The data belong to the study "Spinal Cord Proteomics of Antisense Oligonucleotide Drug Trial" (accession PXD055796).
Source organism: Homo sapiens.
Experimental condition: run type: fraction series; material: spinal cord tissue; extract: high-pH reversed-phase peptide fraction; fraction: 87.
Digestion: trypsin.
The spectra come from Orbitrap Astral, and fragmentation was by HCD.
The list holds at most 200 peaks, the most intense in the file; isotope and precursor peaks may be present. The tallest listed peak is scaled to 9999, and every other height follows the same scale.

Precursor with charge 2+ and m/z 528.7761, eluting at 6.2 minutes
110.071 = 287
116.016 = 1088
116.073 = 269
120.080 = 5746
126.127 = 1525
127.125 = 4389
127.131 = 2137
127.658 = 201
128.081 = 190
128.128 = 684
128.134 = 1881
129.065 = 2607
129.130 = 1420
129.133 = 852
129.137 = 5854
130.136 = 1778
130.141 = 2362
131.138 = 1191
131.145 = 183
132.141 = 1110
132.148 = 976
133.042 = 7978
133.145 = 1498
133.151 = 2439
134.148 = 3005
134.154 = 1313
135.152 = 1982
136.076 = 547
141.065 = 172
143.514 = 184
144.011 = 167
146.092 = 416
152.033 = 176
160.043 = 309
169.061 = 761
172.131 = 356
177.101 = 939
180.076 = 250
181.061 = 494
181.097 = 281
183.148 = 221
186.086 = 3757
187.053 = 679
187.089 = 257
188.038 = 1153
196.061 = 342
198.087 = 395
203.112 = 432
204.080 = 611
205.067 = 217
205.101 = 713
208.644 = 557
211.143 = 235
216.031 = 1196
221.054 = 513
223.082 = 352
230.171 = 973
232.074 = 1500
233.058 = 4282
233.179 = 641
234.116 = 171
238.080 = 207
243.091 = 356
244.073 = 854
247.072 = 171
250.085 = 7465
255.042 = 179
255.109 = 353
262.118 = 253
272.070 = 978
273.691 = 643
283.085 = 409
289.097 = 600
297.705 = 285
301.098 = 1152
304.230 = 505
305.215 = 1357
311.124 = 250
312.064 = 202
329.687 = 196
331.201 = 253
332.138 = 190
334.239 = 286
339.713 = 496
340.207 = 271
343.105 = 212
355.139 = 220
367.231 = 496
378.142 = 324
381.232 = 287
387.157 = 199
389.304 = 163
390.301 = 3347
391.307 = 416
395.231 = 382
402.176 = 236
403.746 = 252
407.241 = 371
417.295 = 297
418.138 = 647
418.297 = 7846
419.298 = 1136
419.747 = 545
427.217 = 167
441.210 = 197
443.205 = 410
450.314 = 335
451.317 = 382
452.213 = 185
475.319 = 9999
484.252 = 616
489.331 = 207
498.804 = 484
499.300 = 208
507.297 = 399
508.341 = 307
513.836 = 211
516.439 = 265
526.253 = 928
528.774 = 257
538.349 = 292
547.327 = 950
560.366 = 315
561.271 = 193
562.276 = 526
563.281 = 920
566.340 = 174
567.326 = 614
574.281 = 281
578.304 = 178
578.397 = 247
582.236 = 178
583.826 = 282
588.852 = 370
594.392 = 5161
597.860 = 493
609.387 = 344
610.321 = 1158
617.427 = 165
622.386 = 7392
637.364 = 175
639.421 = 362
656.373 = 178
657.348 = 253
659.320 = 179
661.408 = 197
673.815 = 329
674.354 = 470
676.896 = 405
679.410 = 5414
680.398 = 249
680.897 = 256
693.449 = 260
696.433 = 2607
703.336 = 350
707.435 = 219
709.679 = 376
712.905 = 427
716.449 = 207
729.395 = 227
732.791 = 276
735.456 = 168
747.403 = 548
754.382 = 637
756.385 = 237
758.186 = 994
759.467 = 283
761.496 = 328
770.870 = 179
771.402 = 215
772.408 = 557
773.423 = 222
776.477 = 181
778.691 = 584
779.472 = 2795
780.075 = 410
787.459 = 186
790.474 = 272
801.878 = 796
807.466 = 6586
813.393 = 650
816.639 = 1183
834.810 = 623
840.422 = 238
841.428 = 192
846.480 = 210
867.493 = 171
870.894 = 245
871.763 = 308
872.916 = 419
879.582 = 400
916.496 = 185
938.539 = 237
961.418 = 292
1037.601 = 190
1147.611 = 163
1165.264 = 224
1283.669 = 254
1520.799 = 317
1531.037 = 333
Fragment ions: y2+ (250.09); y3+ (378.14); y5+ (582.24); b1+ (418.30); b2+ (475.32); b3+ (622.39); b4+ (679.41); b5+ (807.47); y2-H2O+ (232.07); y4-NH3+ (418.14); a1+ (390.30); a3+ (594.39); a5+ (779.47); precursor++ (528.77); int GQ (186.09); int GFG (262.12); int QC[+57.0215] (289.10); immonium F (120.08); immonium C(cam) (133.04); whole tag (305.22); reporter (126.13); reporter (127.13); reporter (127.13); reporter (128.13); reporter (128.13); reporter (129.13); reporter (129.13); reporter (129.14); reporter (130.14); reporter (130.14); reporter (131.14); reporter (131.15); reporter (132.14); reporter (132.15); reporter (133.15); reporter (133.15); reporter (134.15); reporter (134.15); reporter (135.15); int GQ iso1 (187.09); a1+ iso1 (391.31); b1+ iso1 (419.30)
Proposed sequence: [+304.2071]-IGFGQC[+57.0215]A
Match probability: 90%
Modifications: a TMTpro tag on the N-terminus and carbamidomethylation on C6; Calculated mass: 1055.5395 Da; Error: -1.7 ppm; Intensity explained: 63%; Taxon: Homo sapiens; Precursor neutral mass: 1055.538 Da